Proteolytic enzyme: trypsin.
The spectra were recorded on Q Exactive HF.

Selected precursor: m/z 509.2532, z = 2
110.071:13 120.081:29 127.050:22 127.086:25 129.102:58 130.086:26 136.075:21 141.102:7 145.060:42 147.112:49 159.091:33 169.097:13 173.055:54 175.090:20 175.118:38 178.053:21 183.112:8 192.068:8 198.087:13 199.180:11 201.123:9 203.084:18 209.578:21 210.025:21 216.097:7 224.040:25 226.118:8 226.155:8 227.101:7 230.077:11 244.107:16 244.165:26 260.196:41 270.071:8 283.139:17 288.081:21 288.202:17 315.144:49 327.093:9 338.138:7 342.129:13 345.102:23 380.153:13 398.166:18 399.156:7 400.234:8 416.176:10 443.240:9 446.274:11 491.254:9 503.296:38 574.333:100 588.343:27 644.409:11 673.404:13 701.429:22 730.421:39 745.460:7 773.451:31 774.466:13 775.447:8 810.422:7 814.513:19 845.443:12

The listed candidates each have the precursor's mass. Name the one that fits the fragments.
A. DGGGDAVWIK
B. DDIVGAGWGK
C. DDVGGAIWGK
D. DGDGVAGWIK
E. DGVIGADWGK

Answer: D

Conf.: 0.99
Fragment matches:
129.102	y1-18
130.086	y1-17
145.060	a2
147.112	y1
159.091	Imm-W
173.055	b2
230.077	GDG internal
260.196	y2
270.071	b3-18
288.081	b3
315.144	AGW internal
327.093	b4-18
345.102	b4
446.274	y3
503.296	y4
574.333	y5
673.404	y6
730.421	y7
845.443	y8